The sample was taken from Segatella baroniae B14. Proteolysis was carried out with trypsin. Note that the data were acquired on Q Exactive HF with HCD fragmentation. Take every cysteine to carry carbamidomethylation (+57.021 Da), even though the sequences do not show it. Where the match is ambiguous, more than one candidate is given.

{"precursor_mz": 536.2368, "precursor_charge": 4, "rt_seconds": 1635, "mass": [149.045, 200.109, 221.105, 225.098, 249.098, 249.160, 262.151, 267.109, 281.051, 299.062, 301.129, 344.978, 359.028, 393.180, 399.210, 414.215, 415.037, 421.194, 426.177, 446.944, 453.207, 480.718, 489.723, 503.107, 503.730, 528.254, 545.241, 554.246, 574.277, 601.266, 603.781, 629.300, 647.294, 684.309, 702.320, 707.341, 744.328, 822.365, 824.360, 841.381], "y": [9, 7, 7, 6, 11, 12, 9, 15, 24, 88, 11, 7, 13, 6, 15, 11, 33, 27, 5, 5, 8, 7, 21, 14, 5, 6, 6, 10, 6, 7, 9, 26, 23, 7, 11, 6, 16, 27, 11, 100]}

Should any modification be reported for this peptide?
Yes. To report: oxidation on M7.

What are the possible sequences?
LYHSSNM[Oxidation]SVEHPDTEHSR
Match probability: 0.99

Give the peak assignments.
[(262.15, "y2"), (399.21, "y3"), (200.11, "y3^2"), (528.25, "y4"), (629.30, "y5"), (744.33, "y6"), (841.38, "y7"), (421.19, "y7^2"), (489.72, "y8^2"), (554.25, "y9^2"), (603.78, "y10^2"), (647.29, "y11^2"), (414.22, "b3"), (702.32, "b6"), (824.36, "y7-NH3"), (480.72, "y8-H2O^2"), (545.24, "y9-H2O^2"), (684.31, "b6-H2O"), (249.16, "a2"), (225.10, "int(HS)"), (249.10, "int(EH-H2O)"), (267.11, "int(EH)"), (301.13, "int(YH)"), (453.21, "int(SVEH)")]

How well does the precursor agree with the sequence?
Against the calculated m/z of 536.2381, the error is -2.4 ppm.